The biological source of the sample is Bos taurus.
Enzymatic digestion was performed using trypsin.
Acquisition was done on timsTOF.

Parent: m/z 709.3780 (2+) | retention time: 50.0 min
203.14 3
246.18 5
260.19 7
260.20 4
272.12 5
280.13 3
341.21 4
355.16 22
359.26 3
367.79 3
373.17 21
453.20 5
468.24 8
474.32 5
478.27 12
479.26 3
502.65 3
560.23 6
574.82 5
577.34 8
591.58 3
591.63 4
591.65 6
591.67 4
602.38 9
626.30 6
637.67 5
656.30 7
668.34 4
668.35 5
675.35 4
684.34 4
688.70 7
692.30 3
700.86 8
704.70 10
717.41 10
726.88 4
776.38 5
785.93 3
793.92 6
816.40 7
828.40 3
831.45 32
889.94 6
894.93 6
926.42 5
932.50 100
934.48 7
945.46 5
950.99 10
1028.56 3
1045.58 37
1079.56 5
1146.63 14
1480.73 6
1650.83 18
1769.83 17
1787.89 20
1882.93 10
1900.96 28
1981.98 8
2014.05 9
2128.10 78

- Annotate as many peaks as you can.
  260.20 -> y(2); 272.12 -> b(3); 355.16 -> b(4)-H2O; 373.17 -> b(4); 468.24 -> b(5)-H2O; 474.32 -> y(4); 602.38 -> y(6); 700.86 -> parent-NH3^2; 717.41 -> y(7); 831.45 -> y(8); 926.42 -> b(10)-H2O; 932.50 -> y(9); 1028.56 -> y(10)-NH3; 1045.58 -> y(10); 1146.63 -> y(11)

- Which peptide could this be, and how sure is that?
  GDVTITNDGATILK (99%)

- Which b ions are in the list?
  b3 and b4.

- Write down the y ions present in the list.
  y2, y4, y6, y7, y8, y9, y10 and y11.

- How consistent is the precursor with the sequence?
  We calculate m/z 709.3803, so the error is -3.2 ppm.